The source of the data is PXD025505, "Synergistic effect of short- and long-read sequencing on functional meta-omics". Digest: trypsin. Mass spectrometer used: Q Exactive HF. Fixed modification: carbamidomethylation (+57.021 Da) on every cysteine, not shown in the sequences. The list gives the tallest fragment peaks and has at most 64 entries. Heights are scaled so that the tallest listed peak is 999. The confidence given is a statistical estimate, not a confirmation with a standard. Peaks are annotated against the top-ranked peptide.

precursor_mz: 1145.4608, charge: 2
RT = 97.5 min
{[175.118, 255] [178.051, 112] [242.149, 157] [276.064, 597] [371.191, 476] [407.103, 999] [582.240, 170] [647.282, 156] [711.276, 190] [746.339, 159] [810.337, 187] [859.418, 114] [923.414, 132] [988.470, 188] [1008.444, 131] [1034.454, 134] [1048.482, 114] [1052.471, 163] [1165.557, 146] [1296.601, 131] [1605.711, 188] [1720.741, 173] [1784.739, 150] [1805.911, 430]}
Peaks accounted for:
y1: 175.12
b2: 276.06
b3: 407.10
y4: 582.24
y5-CH4SO: 647.28
y5: 711.28
y6: 810.34
y7: 923.41
y8-CH4SO: 988.47
y8-H2O: 1034.45
y8: 1052.47
y9: 1165.56
y10: 1296.60
y13-CH4SO: 1605.71
y14-CH4SO: 1720.74
y14: 1784.74
Best match: CDMVDDEEMLELVEM[Oxidation]EMR (50%); CDMVDDEEMLELVEMEM[Oxidation]R (50%)
Too few site-determining ions to place the modification firmly.
Measured neutral mass: 2288.907 Da